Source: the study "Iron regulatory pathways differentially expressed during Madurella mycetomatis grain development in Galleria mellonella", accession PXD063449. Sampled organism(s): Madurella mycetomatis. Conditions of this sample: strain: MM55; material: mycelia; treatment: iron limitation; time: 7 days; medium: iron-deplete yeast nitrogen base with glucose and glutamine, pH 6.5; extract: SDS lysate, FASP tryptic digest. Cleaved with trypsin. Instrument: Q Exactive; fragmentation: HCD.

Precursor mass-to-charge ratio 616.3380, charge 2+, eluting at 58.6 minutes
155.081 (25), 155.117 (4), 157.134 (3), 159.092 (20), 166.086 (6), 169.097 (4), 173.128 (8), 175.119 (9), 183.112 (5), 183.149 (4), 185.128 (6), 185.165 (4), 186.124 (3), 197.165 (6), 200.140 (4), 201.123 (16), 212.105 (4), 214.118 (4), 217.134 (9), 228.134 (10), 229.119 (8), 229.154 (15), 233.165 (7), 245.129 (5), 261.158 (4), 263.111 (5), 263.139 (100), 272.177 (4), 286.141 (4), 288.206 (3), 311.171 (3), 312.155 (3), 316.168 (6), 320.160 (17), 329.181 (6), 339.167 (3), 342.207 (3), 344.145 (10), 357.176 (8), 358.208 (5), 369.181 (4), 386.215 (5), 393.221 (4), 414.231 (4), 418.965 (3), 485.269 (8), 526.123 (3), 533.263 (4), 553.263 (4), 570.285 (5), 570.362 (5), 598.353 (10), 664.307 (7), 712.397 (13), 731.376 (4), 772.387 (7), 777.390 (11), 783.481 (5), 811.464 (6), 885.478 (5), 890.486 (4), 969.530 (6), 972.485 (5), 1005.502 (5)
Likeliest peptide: KIGDALNVTGPF
Assignment confidence: 0.99
Mods: none
Formula: C56H90N14O17
Calculated monoisotopic mass: 1230.6608 Da
Precursor mass error: +0.5 ppm
Matched intensity: 39%
Cleavages seen: 8 of 11
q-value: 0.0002
Protein's organism: Madurella mycetomatis
Neutral mass: 1230.661 Da
Peptide ends: one end was not made by the enzyme
Residues the ladder does not order: K1-D4
Annotated peaks: 166.086 y1; 263.139 y2; 320.160 y3; 414.231 b4; 485.269 b5; 598.353 b6; 712.397 b7; 811.464 b8; 969.530 b10; 245.129 y2-H2O; 972.485 y10-H2O; 570.362 a6; 286.141 IGD internal; 357.176 IGDA internal